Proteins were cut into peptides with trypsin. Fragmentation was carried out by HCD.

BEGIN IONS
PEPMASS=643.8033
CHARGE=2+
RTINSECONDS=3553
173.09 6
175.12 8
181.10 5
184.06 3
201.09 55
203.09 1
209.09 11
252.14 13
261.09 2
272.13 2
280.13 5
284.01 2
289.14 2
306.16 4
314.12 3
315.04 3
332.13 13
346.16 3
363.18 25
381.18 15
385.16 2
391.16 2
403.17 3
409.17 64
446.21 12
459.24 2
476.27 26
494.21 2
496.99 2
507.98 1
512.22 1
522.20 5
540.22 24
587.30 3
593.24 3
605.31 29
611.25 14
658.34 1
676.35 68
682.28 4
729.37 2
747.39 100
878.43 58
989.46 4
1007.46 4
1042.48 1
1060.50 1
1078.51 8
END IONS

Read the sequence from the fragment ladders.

Precursor (2+) at m/z 643.8033: neutral mass 1285.592 Da.

Series: y; read from: C-terminus; start: water plus a proton (19.018):
y1 175.12: +156.10 = R
y2 306.16: +131.04 = M
y3 363.18: +57.02 = G
y4 476.27: +113.09 = L/I
y5 605.31: +129.04 = E
y6 676.35: +71.04 = A
y7 747.39: +71.04 = A
y8 878.43: +131.04 = M
y9 1007.46: +129.03 = E
y10 1078.51: +71.05 = A
MH+ minus the last y ion: 208.09 = possibly A + H

Here is the b series, read from the N-terminus and starting from a proton (1.007):
b2 209.09: +208.08 = possibly A + H
b3 280.13: +71.04 = A
b4 409.17: +129.04 = E
b5 540.22: +131.05 = M
b6 611.25: +71.03 = A

Combined: <gap 208.08>AEMAAELGMR. These steps give only the mass of each gap. L = Leu or Ile.

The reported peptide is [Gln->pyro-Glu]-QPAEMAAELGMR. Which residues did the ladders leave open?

Gap 208.08 -> [Gln->pyro-Glu]-QP (208.085)
Its calculated mass is 1285.579 Da, and the precursor gives 1285.592.

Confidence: high
Marked peaks: 173.09 = internal AE-CO, 175.12 = y1, 181.10 = a2, 201.09 = internal AE, 203.09 = internal MA, 209.09 = b2, 252.14 = a3, 261.09 = internal EM, 272.13 = internal AAE, 280.13 = b3, 289.14 = y2-NH3, 306.16 = y2, 314.12 = internal AEM-H2O, 332.13 = internal AEM, 346.16 = y3-NH3, 363.18 = y3, 381.18 = a4, 391.16 = b4-H2O, 403.17 = internal AEMA, 409.17 = b4, 459.24 = y4-NH3, 476.27 = y4, 512.22 = a5, 522.20 = b5-H2O, 540.22 = b5, 587.30 = y5-H2O, 593.24 = b6-H2O, 605.31 = y5, 611.25 = b6, 658.34 = y6-H2O, 676.35 = y6, 729.37 = y7-H2O, 747.39 = y7, 878.43 = y8, 989.46 = y9-H2O, 1007.46 = y9, 1060.50 = y10-H2O, 1078.51 = y10